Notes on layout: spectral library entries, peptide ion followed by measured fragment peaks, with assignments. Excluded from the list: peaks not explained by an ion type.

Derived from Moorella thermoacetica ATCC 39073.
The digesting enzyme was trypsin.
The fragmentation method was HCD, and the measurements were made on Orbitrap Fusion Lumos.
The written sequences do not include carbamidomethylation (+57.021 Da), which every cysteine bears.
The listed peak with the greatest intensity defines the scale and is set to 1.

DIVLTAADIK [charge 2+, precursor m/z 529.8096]
1) 129.102 ... 0.05 y1-H2O+
2) 130.087 ... 0.02 y1-NH3+
3) 147.113 ... 0.05 y1+
4) 173.092 ... 0.03 internal-TA
5) 185.165 ... 0.11 internal-IV-CO
6) 197.129 ... 0.02 internal-LT-H2O
7) 201.124 ... 1.00 a2+
8) 213.160 ... 0.06 internal-IV
9) 215.139 ... 0.11 internal-LT
10) 229.118 ... 0.50 b2+
11) 258.109 ... 0.02 internal-AAD
12) 260.197 ... 0.16 y2+
13) 300.156 ... 0.02 internal-ADI
14) 328.187 ... 0.21 b3+
15) 357.215 ... 0.04 y3-H2O+
16) 359.155 ... 0.09 internal-TAAD
17) 375.225 ... 0.05 y3+
18) 406.748 ... 0.03 y8-H2O++
19) 446.261 ... 0.07 y4+
20) 517.299 ... 0.15 y5+
21) 618.347 ... 0.52 y6+
22) 713.419 ... 0.04 y7-H2O+
23) 731.430 ... 0.60 y7+
24) 812.485 ... 0.03 y8-H2O+
25) 830.500 ... 0.57 y8+
Assignment confidence: almost certain

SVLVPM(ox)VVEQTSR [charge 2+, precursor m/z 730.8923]
1) 159.113 ... 0.16 a2+
2) 175.119 ... 0.07 y1+
3) 187.108 ... 0.38 b2+
4) 300.192 ... 0.76 b3+
5) 499.767 ... 0.10 y9-CH4SO++
6) 531.767 ... 0.45 y9++
7) 620.300 ... 0.06 y5+
8) 719.367 ... 0.13 y6+
9) 818.438 ... 0.16 y7+
10) 901.472 ... 0.05 y8-CH4SO+
11) 965.480 ... 0.06 y8+
12) 998.526 ... 1.00 y9-CH4SO+
13) 1062.525 ... 0.69 y9+
14) 1097.603 ... 0.06 y10-CH4SO+
Assignment confidence: almost certain